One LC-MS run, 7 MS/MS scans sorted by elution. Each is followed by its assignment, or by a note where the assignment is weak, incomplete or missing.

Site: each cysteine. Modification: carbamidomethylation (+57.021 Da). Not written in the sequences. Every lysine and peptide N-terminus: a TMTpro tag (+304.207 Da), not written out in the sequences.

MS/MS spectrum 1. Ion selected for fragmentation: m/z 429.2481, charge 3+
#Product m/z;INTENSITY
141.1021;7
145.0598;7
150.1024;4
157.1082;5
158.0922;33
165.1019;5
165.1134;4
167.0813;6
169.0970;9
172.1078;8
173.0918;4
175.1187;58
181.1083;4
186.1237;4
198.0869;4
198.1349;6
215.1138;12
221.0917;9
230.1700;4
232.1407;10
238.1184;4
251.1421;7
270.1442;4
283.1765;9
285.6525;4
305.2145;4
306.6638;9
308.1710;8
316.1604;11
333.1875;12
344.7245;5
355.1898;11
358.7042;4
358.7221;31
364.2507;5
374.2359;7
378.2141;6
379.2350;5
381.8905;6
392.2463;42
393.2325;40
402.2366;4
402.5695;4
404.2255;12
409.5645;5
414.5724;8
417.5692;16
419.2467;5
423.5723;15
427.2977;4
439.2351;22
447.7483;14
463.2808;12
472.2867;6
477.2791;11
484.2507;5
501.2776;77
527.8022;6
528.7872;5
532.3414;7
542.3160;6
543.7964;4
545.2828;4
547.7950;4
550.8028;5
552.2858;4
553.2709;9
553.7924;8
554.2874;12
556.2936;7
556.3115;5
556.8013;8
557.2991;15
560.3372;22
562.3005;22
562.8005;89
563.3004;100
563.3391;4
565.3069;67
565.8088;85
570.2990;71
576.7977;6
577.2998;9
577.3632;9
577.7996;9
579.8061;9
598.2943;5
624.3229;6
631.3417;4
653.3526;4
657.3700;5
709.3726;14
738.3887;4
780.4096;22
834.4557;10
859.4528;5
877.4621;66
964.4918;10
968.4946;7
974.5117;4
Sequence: SPARS(-h2o)PATGR - 0.90
Ions assigned: 141.1021 is int(PA-CO), 157.1082 is y1-H2O, 158.0922 is y1-NH3, 167.0813 is int(S(-h2o)P), 169.0970 is int(PA), 173.0918 is int(AT), 175.1187 is y1, 215.1138 is y2-NH3, 232.1407 is y2, 238.1184 is int(S(-h2o)PA), 251.1421 is y5^2+, 270.1442 is int(PAT), 285.6525 is y6^2+, 305.2145 is intact tag, 316.1604 is y3-NH3, 333.1875 is y3, 355.1898 is y7-NH3^2+, 358.7221 is b4^2+, 364.2507 is a1, 392.2463 is b1, 393.2325 is b5^2+, 404.2255 is y4, 423.5723 is precursor-NH3^3+, 439.2351 is y9-NH3^2+, 447.7483 is y9^2+, 477.2791 is b7^2+, 484.2507 is y5-NH3, 501.2776 is y5, 527.8022 is b8^2+, 532.3414 is a3, 547.7950 is b9-NH3^2+, 552.2858 is y6-H2O, 553.2709 is y6-NH3, 556.3115 is b9^2+, 560.3372 is b3, 570.2990 is y6, 709.3726 is y7-NH3, 780.4096 is y8-NH3, 877.4621 is y9-NH3

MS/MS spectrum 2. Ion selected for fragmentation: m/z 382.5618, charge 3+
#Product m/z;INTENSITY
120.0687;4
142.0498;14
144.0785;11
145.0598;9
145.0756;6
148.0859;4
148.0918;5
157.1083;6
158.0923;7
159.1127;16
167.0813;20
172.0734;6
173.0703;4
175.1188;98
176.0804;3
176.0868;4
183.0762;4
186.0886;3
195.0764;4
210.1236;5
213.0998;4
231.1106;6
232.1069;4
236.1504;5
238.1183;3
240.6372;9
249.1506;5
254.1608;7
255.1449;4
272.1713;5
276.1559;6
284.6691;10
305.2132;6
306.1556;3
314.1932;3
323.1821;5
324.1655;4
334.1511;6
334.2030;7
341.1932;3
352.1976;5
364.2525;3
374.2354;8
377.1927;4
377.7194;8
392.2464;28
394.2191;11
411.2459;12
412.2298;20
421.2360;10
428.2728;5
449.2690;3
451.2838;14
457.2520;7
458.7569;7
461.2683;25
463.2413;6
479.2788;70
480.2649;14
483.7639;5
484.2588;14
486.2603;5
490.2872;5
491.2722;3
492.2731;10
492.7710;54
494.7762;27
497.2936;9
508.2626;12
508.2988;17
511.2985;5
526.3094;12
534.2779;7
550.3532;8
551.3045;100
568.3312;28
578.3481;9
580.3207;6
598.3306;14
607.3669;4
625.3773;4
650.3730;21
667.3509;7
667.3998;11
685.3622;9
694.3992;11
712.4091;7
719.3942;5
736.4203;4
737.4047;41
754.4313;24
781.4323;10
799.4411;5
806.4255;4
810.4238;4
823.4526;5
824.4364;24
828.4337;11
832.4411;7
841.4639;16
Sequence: SSVAS(-h2o)PRR - 0.90
Ions assigned: 157.1083 is y1-H2O, 158.0923 is y1-NH3, 167.0813 is int(S(-h2o)P), 175.1188 is y1, 238.1183 is int(AS(-h2o)P), 240.6372 is y4-NH3^2+, 249.1506 is y4^2+, 254.1608 is int(PR), 276.1559 is y5-NH3^2+, 284.6691 is y5^2+, 305.2132 is intact tag, 314.1932 is y2-NH3, 323.1821 is int(S(-h2o)PR), 334.2030 is y6^2+, 364.2525 is a1, 377.7194 is y7^2+, 392.2464 is b1, 394.2191 is int(AS(-h2o)PR), 411.2459 is y3-NH3, 428.2728 is y3, 451.2838 is a2, 461.2683 is b2-H2O, 479.2788 is b2, 480.2649 is y4-NH3, 497.2936 is y4, 550.3532 is a3, 551.3045 is y5-NH3, 568.3312 is y5, 578.3481 is b3, 650.3730 is y6-NH3, 667.3998 is y6, 736.4203 is y7-H2O, 737.4047 is y7-NH3, 754.4313 is y7

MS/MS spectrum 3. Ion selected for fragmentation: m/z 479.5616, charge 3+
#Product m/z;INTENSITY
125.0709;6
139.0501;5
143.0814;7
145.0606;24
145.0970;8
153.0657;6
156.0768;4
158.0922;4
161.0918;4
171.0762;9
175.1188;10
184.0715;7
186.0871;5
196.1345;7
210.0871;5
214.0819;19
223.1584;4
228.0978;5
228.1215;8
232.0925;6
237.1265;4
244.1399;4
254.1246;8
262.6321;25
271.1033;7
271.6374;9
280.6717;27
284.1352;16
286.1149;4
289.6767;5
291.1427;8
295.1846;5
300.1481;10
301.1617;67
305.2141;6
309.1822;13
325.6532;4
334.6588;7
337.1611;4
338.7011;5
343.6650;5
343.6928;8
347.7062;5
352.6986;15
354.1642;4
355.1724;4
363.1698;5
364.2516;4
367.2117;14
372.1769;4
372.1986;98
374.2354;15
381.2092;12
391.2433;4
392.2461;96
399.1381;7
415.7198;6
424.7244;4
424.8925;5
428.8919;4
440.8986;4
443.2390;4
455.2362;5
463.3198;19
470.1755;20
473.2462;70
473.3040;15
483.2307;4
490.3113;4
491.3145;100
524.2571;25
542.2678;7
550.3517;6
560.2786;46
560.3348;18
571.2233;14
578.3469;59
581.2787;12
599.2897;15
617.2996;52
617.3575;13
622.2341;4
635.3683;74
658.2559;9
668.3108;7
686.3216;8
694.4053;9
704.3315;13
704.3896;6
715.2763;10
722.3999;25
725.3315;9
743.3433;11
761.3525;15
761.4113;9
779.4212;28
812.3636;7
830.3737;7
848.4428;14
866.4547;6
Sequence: SVSGSGSTAGS(ph)R - 0.99
Ions assigned: 145.0606 is int(SG), 158.0922 is y1-NH3, 175.1188 is y1, 214.0819 is int(SGS-H2O), 232.0925 is int(SGS), 237.1265 is y5-H3PO4^2+, 244.1399 is y2-H3PO4, 286.1149 is y5^2+, 301.1617 is y3-H3PO4, 305.2141 is intact tag, 364.2516 is a1, 372.1986 is y4-H3PO4, 392.2461 is b1, 399.1381 is y3, 463.3198 is a2, 470.1755 is y4, 473.2462 is y5-H3PO4, 473.3040 is b2-H2O, 491.3145 is b2, 550.3517 is a3, 560.2786 is y6-H3PO4, 560.3348 is b3-H2O, 571.2233 is y5, 578.3469 is b3, 617.2996 is y7-H3PO4, 617.3575 is b4-H2O, 635.3683 is b4, 658.2559 is y6, 694.4053 is a5, 704.3315 is y8-H3PO4, 704.3896 is b5-H2O, 715.2763 is y7, 722.3999 is b5, 761.3525 is y9-H3PO4, 761.4113 is b6-H2O, 779.4212 is b6, 848.4428 is b7-H2O, 866.4547 is b7

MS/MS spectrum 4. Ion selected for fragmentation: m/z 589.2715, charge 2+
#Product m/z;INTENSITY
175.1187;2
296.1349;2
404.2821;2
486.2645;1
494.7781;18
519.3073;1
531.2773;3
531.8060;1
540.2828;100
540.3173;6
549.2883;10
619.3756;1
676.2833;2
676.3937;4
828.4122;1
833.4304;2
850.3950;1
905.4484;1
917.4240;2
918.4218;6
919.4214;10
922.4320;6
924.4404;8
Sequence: VSQGCS(ph)R - 0.65
Ions assigned: 175.1187 is y1, 404.2821 is b1, 540.2828 is precursor-H3PO4^2+, 619.3756 is b3, 676.2833 is y6-H3PO4, 676.3937 is b4, 905.4484 is b6-H3PO4

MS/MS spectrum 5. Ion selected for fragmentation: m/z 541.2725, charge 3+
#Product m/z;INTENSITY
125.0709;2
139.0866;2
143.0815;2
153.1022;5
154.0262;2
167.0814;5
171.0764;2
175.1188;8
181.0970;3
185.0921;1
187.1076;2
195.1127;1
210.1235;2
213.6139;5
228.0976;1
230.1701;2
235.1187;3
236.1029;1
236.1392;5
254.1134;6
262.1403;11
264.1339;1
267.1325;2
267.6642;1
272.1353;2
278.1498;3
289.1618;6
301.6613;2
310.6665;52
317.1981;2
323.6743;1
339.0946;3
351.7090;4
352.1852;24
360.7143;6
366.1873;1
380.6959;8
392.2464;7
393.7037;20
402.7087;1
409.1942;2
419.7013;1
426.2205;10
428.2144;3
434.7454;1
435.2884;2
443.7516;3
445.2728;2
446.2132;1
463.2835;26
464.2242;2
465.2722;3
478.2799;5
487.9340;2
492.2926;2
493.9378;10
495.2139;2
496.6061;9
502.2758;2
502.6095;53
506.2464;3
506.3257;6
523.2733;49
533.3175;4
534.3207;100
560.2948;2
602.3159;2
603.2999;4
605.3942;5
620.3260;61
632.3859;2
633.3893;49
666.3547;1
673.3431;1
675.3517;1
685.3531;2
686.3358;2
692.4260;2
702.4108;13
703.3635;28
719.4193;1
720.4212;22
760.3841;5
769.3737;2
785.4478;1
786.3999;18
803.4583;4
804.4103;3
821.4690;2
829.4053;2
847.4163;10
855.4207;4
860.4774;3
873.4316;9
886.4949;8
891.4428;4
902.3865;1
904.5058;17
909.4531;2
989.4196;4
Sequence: SAAVSTT(ph)PPHNR - 0.99
Ions assigned: 143.0815 is int(AA), 175.1188 is y1, 187.1076 is int(VS), 195.1127 is int(PP), 213.6139 is y3^2+, 235.1187 is int(PH), 262.1403 is y4^2+, 272.1353 is y2-NH3, 289.1618 is y2, 310.6665 is y5^2+, 352.1852 is y6-H3PO4^2+, 392.2464 is b1, 402.7087 is y7-H3PO4^2+, 409.1942 is y3-NH3, 426.2205 is y3, 435.2884 is a2, 445.2728 is b2-H2O, 446.2132 is int(PPHN), 463.2835 is b2, 495.2139 is y8^2+, 506.2464 is y4-NH3, 506.3257 is a3, 523.2733 is y4, 534.3207 is b3, 603.2999 is y5-NH3, 605.3942 is a4, 620.3260 is y5, 633.3893 is b4, 692.4260 is a5, 702.4108 is b5-H2O, 703.3635 is y6-H3PO4, 720.4212 is b5, 803.4583 is b6-H2O, 804.4103 is y7-H3PO4, 821.4690 is b6, 891.4428 is y8-H3PO4, 902.3865 is y7, 904.5058 is b7-H3PO4, 989.4196 is y8

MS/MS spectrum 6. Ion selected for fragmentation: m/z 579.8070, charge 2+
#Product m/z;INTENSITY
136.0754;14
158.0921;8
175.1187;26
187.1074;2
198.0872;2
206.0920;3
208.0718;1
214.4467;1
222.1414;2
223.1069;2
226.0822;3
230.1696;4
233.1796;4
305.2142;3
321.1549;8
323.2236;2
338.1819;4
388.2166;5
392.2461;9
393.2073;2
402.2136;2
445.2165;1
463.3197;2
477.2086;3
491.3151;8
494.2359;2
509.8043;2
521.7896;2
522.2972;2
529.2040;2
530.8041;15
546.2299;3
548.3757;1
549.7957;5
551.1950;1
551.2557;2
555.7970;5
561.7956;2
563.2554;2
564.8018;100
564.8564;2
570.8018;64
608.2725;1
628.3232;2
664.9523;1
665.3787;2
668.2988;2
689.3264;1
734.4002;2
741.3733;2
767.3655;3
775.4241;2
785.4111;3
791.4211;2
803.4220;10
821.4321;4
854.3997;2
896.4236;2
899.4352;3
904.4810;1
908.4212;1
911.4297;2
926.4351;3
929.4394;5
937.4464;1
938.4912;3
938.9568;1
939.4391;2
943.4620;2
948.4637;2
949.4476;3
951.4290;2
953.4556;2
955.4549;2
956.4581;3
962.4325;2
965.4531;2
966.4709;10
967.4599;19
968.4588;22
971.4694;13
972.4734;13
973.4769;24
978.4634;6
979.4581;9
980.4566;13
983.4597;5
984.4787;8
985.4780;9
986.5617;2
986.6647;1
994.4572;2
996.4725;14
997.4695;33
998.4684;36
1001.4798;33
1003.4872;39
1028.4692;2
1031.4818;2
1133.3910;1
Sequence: SVSSS(-h2o)SYR - 0.45; else SVSSSS(-h2o)YR - 0.40
Ions assigned (best match): 136.0754 is immonium Y, 158.0921 is y1-NH3, 175.1187 is y1, 305.2142 is intact tag, 321.1549 is y2-NH3, 338.1819 is y2, 392.2461 is b1, 463.3197 is a2, 477.2086 is y4-NH3, 491.3151 is b2, 494.2359 is y4, 563.2554 is y5-H2O, 570.8018 is precursor-H2O^2+, 665.3787 is b4, 668.2988 is y6, 734.4002 is b5, 767.3655 is y7, 803.4220 is b6-H2O, 821.4321 is b6

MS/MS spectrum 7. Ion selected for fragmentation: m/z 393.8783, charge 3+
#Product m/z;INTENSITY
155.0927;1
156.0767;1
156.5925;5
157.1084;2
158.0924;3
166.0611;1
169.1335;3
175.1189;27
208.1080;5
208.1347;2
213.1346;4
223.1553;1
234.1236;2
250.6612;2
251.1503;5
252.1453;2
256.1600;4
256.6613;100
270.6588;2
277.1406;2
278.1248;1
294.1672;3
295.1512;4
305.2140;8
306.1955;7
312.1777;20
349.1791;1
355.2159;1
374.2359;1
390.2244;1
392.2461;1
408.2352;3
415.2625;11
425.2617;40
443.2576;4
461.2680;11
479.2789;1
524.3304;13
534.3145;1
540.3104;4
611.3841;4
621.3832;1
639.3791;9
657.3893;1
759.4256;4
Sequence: SS(ph)PVLHR - 0.98
Ions assigned: 156.5925 is y2^2+, 157.1084 is y1-H2O, 158.0924 is y1-NH3, 175.1189 is y1, 213.1346 is y3^2+, 223.1553 is int(LH-CO), 251.1503 is int(LH), 294.1672 is y2-H2O, 295.1512 is y2-NH3, 305.2140 is intact tag, 312.1777 is y2, 392.2461 is b1, 408.2352 is y3-NH3, 425.2617 is y3, 461.2680 is b2-H3PO4, 524.3304 is y4, 621.3832 is y5, 657.3893 is b4-H3PO4

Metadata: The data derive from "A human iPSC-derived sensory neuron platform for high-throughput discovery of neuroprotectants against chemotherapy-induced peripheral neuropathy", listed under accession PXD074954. Sample source (organism): Homo sapiens. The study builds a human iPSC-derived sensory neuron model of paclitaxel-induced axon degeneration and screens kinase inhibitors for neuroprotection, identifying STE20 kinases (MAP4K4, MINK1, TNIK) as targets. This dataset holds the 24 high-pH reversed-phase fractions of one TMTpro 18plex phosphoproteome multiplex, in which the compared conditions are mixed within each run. Sample conditions: run type: fraction series; extract: Fe-NTA phosphopeptide enrichment; fraction: 11. Proteolytic enzyme: trypsin. For these measurements the instrument was Orbitrap Ascend and fragmentation was done by HCD.